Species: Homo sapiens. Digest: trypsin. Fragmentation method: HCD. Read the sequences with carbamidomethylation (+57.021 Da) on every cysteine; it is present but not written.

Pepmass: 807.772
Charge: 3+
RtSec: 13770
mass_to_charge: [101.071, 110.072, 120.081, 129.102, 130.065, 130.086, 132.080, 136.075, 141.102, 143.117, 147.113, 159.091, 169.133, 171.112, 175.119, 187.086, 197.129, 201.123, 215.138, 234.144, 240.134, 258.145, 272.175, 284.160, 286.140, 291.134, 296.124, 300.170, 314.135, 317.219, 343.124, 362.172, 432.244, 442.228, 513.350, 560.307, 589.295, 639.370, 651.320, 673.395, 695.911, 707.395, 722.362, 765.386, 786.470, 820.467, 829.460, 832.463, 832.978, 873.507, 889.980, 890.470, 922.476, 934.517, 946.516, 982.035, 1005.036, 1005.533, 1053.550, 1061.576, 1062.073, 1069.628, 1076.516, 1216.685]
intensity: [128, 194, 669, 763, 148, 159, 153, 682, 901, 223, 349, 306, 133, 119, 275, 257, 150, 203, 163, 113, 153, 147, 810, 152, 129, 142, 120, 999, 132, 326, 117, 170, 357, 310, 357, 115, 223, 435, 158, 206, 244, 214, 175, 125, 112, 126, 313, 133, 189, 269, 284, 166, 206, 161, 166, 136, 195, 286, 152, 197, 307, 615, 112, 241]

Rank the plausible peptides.
LWLTSYPSEKFPVSILQN[Deamidated]GIK [firm]

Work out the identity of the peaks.
101.071 immonium Q, 120.081 immonium F, 129.102 y1-H2O, 130.086 y1-NH3, 136.075 immonium Y, 143.117 GI-CO internal, 147.113 y1, 159.091 immonium W, 169.133 PV-CO internal, 171.112 GI internal, 197.129 PV internal, 201.123 SI internal, 215.138 LT internal, 240.134 EK-H2O internal, 258.145 EK internal, 272.175 a2, 284.160 PVS internal, 286.140 N[Deamidated]GI internal, 296.124 PSE-H2O internal, 300.170 b2, 314.135 PSE internal, 317.219 y3, 432.244 y4, 442.228 PSEK internal, 560.307 y5, 589.295 PSEKF internal, 673.395 y6, 786.470 y7, 820.467 y15-H2O^2, 829.460 y15^2, 873.507 y8, 1005.036 y18^2, 1005.533 y18^2 iso1, 1061.576 y19^2, 1062.073 y19^2 iso1, 1069.628 y10, 1216.685 y11

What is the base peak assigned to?
Assignment for m/z 300.170: b2, i.e. the first 2 residues (LW), charge 1+.